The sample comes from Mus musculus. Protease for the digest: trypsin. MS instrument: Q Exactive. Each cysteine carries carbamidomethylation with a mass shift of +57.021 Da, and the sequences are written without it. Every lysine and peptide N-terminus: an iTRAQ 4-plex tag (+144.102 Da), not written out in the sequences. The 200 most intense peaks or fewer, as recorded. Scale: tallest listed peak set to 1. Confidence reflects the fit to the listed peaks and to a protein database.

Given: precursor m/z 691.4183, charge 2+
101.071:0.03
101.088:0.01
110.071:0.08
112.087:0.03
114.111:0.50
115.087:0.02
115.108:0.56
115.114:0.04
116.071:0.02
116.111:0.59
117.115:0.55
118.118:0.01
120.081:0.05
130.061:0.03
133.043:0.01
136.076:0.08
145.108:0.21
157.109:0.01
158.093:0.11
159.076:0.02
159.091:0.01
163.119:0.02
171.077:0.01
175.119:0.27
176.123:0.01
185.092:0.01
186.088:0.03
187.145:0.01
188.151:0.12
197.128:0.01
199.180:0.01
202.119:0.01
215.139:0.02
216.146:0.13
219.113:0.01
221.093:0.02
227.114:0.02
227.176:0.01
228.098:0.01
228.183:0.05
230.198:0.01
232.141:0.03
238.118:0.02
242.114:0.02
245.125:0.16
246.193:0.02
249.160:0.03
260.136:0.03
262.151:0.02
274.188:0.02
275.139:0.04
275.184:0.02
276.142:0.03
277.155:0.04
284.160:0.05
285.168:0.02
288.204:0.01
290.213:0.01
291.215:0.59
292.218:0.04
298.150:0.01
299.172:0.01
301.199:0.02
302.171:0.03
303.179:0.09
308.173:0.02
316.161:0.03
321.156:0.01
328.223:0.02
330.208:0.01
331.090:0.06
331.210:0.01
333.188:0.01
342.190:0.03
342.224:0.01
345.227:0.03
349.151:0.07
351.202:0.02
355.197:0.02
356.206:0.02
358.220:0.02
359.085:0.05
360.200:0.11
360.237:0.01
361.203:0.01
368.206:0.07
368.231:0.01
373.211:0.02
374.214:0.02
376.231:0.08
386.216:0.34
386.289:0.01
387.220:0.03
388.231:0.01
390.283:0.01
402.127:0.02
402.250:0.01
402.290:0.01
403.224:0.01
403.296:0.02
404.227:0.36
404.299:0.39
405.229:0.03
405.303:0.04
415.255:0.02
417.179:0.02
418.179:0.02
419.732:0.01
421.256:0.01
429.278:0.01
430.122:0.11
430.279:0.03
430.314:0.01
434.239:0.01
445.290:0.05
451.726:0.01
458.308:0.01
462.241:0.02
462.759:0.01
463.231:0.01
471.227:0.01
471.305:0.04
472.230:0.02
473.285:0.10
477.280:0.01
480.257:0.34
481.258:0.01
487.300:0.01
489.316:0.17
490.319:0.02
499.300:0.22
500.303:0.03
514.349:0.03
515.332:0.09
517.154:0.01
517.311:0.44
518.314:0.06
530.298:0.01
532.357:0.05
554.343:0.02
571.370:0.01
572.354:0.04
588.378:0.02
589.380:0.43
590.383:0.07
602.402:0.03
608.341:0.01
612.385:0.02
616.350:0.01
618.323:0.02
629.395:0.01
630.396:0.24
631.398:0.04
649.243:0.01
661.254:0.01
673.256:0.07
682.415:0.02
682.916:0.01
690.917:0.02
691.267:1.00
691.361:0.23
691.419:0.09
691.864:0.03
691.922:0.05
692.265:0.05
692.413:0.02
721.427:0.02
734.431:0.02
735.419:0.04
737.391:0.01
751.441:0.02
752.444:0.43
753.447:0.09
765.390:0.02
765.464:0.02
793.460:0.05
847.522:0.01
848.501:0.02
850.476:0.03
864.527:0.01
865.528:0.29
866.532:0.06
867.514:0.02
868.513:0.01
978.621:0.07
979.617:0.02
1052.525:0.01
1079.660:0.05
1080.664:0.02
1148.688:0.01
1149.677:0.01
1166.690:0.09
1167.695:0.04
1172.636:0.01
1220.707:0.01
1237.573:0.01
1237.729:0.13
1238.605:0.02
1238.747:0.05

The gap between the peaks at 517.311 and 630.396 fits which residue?
The gap equals 113.085 and corresponds to leucine or isoleucine (L/I), which has a residue mass of 113.084.

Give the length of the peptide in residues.
10 residues.

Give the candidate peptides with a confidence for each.
ASTLLYGQLK (99%)

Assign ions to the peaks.
ion	m/z
Q immonium	101.071
tag reporter	114.111
tag reporter	115.108
tag reporter	115.114
tag reporter	116.111
tag reporter	117.115
tag reporter M+1	118.118
Y immonium	136.076
whole tag	145.108
internal GQ-CO	158.093
internal GQ	186.088
internal TL-CO	187.145
a1	188.151
internal TL-H2O	197.128
internal LL-CO	199.180
internal TL	215.139
b1	216.146
internal YG	221.093
internal LL	227.176
internal LY-CO	249.160
y1-NH3	274.188
a2	275.184
internal LY	277.155
internal STL-H2O	284.160
b2-H2O	285.168
y1	291.215
y1 M+1	292.218
internal GQL	299.172
internal STL	302.171
b2	303.179
internal TLL	328.223
internal YGQ	349.151
a3	376.231
b3-H2O	386.216
y2-H2O	386.289
b3-H2O M+1	387.220
b3	404.227
y2	404.299
b3 M+1	405.229
y2 M+1	405.303
internal STLL	415.255
a4	489.316
a4 M+1	490.319
b4-H2O	499.300
b4-H2O M+1	500.303
y3-H2O	514.349
y3-NH3	515.332
b4	517.311
b4 M+1	518.314
y3	532.357
y4-H2O	571.370
y4-NH3	572.354
y4	589.380
y4 M+1	590.383
a5	602.402
b5-H2O	612.385
b5	630.396
b5 M+1	631.398
parent-H2O++	682.415
parent-H2O++ M+1	682.916
parent++	691.419
parent++ M+1	691.922
y5-NH3	735.419
y5	752.444
y5 M+1	753.447
a6	765.464
b6	793.460
y6-NH3	848.501
b7	850.476
y6	865.528
y6 M+1	866.532
y7	978.621
y7 M+1	979.617
y8	1079.660
y8 M+1	1080.664
y9-H2O	1148.688
y9	1166.690
y9 M+1	1167.695

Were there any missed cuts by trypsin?
Zero missed sites.